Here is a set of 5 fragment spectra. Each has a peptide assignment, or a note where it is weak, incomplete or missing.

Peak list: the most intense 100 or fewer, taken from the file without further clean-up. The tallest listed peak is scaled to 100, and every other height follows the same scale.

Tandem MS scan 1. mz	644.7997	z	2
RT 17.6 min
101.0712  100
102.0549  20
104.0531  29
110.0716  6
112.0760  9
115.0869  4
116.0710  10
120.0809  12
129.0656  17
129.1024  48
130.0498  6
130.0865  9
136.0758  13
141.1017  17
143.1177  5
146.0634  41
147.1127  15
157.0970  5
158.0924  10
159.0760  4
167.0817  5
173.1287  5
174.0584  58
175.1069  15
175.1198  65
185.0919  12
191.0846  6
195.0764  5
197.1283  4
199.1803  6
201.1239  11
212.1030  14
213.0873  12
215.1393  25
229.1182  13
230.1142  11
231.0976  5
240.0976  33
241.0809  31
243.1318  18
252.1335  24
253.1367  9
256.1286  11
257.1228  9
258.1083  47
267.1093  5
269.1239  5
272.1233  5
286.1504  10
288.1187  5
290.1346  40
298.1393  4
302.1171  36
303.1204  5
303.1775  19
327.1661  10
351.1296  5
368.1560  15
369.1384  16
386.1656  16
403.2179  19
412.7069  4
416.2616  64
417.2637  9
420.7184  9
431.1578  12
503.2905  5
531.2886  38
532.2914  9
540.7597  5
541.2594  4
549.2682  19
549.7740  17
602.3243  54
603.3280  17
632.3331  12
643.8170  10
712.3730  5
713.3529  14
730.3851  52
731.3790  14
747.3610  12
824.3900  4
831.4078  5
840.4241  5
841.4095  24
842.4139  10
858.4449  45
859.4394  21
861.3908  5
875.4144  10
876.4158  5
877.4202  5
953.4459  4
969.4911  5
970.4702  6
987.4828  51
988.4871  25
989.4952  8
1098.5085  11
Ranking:
  (ac)-MQEQQADLQR (confident)
Molecular formula: C51H85N17O20S
Precursor error: -2.3 ppm
Backbone bonds with an ion: 9 of 9
Organism: Homo sapiens
Order not shown by the fragments: none
Fragment ions:
ion	m/z
immonium Q	101.0712
immonium E	102.0549
immonium M	104.0531
a1	146.0634
y1-NH3	158.0924
b1	174.0584
y1	175.1198
int(DL-CO)	201.1239
int(DL)	229.1182
int(QE-CO)	230.1142
int(QE-H2O)	240.0976
int(QQ)	257.1228
int(QE)	258.1083
y2-NH3	286.1504
b2	302.1171
b2 M+1	303.1204
y2	303.1775
int(QEQ-H2O)	368.1560
int(QEQ)	386.1656
y3	416.2616
y3 M+1	417.2637
y7-H2O^2	420.7184
b3	431.1578
y4	531.2886
y4 M+1	532.2914
y9-H2O^2	549.2682
y9-H2O^2 M+1	549.7740
y5	602.3243
y5 M+1	603.3280
y6-H2O	712.3730
y6-NH3	713.3529
y6	730.3851
y7-NH3	841.4095
y7-NH3 M+1	842.4139
y7	858.4449
y8	987.4828
y8 M+1	988.4871
y8 M+2	989.4952
y9-NH3	1098.5085

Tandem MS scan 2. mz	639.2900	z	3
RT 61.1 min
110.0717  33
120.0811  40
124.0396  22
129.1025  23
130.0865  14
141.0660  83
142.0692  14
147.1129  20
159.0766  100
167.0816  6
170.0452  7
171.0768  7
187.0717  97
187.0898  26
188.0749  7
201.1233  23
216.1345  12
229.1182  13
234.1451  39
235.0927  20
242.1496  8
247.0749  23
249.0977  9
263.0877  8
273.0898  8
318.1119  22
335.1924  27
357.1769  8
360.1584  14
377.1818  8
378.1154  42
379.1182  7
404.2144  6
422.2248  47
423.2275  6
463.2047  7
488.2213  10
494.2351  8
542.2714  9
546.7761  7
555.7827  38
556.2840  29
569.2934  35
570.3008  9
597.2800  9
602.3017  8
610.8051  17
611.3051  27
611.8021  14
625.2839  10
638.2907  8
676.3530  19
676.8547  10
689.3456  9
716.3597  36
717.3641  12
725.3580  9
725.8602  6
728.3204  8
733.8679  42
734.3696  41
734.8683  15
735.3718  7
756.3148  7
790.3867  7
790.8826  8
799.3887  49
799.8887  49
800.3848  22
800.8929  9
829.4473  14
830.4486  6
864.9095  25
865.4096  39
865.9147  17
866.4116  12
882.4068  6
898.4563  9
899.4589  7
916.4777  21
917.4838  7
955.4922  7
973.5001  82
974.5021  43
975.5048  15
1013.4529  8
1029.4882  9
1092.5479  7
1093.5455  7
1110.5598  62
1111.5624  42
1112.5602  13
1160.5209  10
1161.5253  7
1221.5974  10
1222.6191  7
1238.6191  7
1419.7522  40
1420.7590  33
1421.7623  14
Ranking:
  GEMMDLQHGSLFFSTSK at M+1 (fairly confident)
Molecular formula: C83H127N21O27S2
Backbone bonds with an ion: 15 of 16
Organism: Homo sapiens
Order not shown by the fragments: G1-E2
Fragment ions:
ion	m/z
immonium H	110.0717
immonium F	120.0811
y1-H2O	129.1025
y1-NH3	130.0865
y1	147.1129
a2	159.0766
b2	187.0717
b2 M+1	188.0749
int(SL)	201.1233
y2-H2O	216.1345
int(DL)	229.1182
y2	234.1451
int(MM-CO)	235.0927
int(LQ)	242.1496
int(MD)	247.0749
int(MM)	263.0877
b3	318.1119
y3	335.1924
int(DLQ)	357.1769
int(MDL)	360.1584
int(MMD)	378.1154
int(MMD) M+1	379.1182
y4-H2O	404.2144
y4	422.2248
y4 M+1	423.2275
int(MDLQ)	488.2213
int(DLQH)	494.2351
y10-H2O^2	546.7761
y10^2	555.7827
y10^2 M+1	556.2840
y5	569.2934
y5 M+1	570.3008
y11-H2O^2	610.8051
y11-NH3^2	611.3051
y11-NH3^2 M+1	611.8021
y12^2	676.3530
y12^2 M+1	676.8547
y6	716.3597
y6 M+1	717.3641
y13-NH3^2	725.3580
y13-NH3^2 M+1	725.8602
y13^2	733.8679
y13^2 M+1	734.3696
y13^2 M+2	734.8683
y13^2 M+3	735.3718
y14-H2O^2	790.3867
y14-NH3^2	790.8826
y14^2	799.3887
y14^2 M+1	799.8887
y14^2 M+2	800.3848
y14^2 M+3	800.8929
y7	829.4473
y7 M+1	830.4486
y15^2	864.9095
y15^2 M+1	865.4096
y15^2 M+2	865.9147
y15^2 M+3	866.4116
y8	916.4777
y8 M+1	917.4838
y9-H2O	955.4922
y9	973.5001
y9 M+1	974.5021
y9 M+2	975.5048
y10-H2O	1092.5479
y10-H2O M+1	1093.5455
y10	1110.5598
y10 M+1	1111.5624
y10 M+2	1112.5602
y11-NH3	1221.5974
y11	1238.6191

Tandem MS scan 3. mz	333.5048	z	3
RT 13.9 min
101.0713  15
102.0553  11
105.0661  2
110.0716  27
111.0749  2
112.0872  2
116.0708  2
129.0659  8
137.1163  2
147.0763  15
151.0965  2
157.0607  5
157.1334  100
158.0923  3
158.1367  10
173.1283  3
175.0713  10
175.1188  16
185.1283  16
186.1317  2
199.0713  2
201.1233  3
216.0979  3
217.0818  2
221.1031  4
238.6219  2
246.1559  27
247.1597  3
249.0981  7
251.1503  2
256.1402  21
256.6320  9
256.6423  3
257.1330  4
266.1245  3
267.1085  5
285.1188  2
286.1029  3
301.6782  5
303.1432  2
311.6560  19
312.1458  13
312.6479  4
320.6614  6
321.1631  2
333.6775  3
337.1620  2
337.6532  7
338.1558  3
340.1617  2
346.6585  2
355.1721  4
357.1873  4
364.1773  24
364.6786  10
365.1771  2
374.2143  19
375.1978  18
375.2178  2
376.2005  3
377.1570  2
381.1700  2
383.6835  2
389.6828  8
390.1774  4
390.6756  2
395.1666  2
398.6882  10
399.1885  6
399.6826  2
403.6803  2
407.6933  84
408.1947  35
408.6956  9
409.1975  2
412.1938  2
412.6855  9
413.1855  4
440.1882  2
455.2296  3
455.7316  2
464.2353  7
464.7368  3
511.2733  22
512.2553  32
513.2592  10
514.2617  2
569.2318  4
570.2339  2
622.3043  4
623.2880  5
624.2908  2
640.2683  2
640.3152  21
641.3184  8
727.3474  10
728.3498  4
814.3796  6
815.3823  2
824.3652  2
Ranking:
  ALSSQ(deam)HQAR (tentative)
  ALSSQHQ(deam)AR (tentative)
These differ only in where the modification sits.
Organism: Homo sapiens
Fragment ions for the first candidate:
ion	m/z
immonium Q	101.0713
immonium H	110.0716
immonium H M+1	111.0749
immonium R-NH3	112.0872
int(SS-CO)	147.0763
int(SS-H2O)	157.0607
a2	157.1334
y1-NH3	158.0923
a2 M+1	158.1367
int(LS-CO)	173.1283
int(SS)	175.0713
y1	175.1188
b2	185.1283
b2 M+1	186.1317
int(SQ(deam)-H2O)	199.0713
int(LS)	201.1233
int(SQ(deam))	217.0818
y2	246.1559
y2 M+1	247.1597
y4^2	256.1402
y4^2 M+1	256.6423
int(HQ)	266.1245
int(Q(deam)H)	267.1085
y5-NH3^2	312.1458
y5-NH3^2 M+1	312.6479
y5^2	320.6614
y5^2 M+1	321.1631
int(HQA)	337.1620
y6-H2O^2	355.1721
y3-NH3	357.1873
y6^2	364.1773
y6^2 M+1	364.6786
y6^2 M+2	365.1771
y3	374.2143
y3 M+1	375.2178
int(Q(deam)HQ)	395.1666
y7-H2O^2	398.6882
y7-H2O^2 M+1	399.1885
y7^2	407.6933
y7^2 M+1	408.1947
y7^2 M+2	408.6956
y7^2 M+3	409.1975
y8-H2O^2	455.2296
y8-H2O^2 M+1	455.7316
y8^2	464.2353
y8^2 M+1	464.7368
y4	511.2733
y5-NH3	623.2880
y5-NH3 M+1	624.2908
y5	640.3152
y5 M+1	641.3184
y6	727.3474
y6 M+1	728.3498
y7	814.3796
y7 M+1	815.3823

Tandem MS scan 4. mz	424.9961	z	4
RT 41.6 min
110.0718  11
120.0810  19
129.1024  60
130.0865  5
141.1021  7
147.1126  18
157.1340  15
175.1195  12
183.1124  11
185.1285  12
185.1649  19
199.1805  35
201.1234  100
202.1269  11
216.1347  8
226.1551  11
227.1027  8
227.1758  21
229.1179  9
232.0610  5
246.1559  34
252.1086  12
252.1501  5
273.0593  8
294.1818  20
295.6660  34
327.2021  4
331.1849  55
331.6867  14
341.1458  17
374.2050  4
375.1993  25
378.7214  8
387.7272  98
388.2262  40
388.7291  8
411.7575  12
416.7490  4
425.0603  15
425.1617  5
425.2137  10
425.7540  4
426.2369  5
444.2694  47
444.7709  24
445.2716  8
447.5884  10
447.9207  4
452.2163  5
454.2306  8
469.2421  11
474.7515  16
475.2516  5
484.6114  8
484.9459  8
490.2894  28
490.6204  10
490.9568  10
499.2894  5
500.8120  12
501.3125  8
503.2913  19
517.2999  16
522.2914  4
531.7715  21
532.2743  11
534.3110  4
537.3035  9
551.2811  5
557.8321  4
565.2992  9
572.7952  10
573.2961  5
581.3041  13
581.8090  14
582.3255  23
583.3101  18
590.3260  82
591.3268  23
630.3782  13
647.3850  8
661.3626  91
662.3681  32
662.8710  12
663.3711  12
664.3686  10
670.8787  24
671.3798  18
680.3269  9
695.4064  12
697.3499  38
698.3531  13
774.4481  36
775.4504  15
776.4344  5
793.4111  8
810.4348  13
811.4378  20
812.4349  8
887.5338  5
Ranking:
  DIKPENLLLGSAGELK (fairly confident)
Molecular formula: C75H129N19O25
Precursor error: +8.6 ppm
Backbone bonds with an ion: 9 of 15
Organism: Homo sapiens
Order not shown by the fragments: D1-I2, P4-E5, G10-S11, A12-L15
Fragment ions:
ion	m/z
y1-H2O	129.1024
y1-NH3	130.0865
y1	147.1126
int(LL-CO)	199.1805
a2	201.1234
a2 M+1	202.1269
int(KP)	226.1551
int(PE)	227.1027
int(LL)	227.1758
b2	229.1179
y7^2	331.1849
y7^2 M+1	331.6867
int(PEN)	341.1458
y8-H2O^2	378.7214
y8^2	387.7272
y8^2 M+1	388.2262
y8^2 M+2	388.7291
y9^2	444.2694
y9^2 M+1	444.7709
y9^2 M+2	445.2716
int(PENL)	454.2306
int(KPEN)	469.2421
y14^3	490.2894
y14^3 M+1	490.6204
y14^3 M+2	490.9568
y5-H2O	499.2894
y10^2	500.8120
y10^2 M+1	501.3125
y5	517.2999
y11^2	557.8321
b5-H2O	565.2992
b11-NH3^2	582.3255
b5	583.3101
y7	661.3626
y7 M+1	662.3681
y7 M+2	663.3711
y7 M+3	664.3686
y13^2	670.8787
y13^2 M+1	671.3798
b6-NH3	680.3269
b6	697.3499
b6 M+1	698.3531
y8	774.4481
y8 M+1	775.4504
b7-NH3	793.4111
b7	810.4348
y9	887.5338

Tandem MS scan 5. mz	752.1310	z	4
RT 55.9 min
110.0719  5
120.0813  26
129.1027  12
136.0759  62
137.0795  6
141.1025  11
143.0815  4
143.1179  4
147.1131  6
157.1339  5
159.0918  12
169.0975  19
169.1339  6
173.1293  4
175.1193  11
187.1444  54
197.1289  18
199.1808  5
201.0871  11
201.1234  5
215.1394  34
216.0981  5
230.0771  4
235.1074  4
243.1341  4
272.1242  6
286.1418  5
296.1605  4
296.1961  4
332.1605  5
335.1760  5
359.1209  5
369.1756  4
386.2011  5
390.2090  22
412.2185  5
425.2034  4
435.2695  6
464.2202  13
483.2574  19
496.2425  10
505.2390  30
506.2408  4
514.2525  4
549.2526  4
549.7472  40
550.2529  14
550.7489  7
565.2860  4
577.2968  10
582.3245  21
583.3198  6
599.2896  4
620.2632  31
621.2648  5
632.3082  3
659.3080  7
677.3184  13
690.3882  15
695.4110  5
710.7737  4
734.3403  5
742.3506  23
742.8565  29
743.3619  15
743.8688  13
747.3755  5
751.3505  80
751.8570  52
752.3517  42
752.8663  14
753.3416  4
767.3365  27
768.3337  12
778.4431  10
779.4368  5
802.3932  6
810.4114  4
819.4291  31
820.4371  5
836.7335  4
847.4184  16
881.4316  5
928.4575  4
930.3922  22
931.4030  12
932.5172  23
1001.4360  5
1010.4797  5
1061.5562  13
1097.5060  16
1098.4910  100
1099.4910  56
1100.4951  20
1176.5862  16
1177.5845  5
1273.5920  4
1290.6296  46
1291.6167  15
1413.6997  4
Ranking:
  ETAEAYLGQPVKHAVITVPAYFN(deam)DSQR (fairly confident)
Molecular formula: C135H205N35O43
Precursor error: +0.6 ppm
Backbone bonds with an ion: 9 of 26
Organism: Homo sapiens
Order not shown by the fragments: E1-T17, S25-Q26
Fragment ions:
ion	m/z
immonium H	110.0719
immonium F	120.0813
immonium Y	136.0759
immonium Y M+1	137.0795
y1	175.1193
int(AEA)	272.1242
int(PAY)	332.1605
y3	390.2090
y4	505.2390
y4 M+1	506.2408
y9^2	549.7472
y9^2 M+1	550.2529
y10^2	599.2896
y5	620.2632
y5 M+1	621.2648
y13-NH3^2	747.3755
y6	767.3365
y6 M+1	768.3337
y7	930.3922
y7 M+1	931.4030
y8	1001.4360
y9	1098.4910
y9 M+1	1099.4910
y9 M+2	1100.4951

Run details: The analysed material came from Homo sapiens. The protein sample was treated with trypsin for digestion. Fragmented by HCD.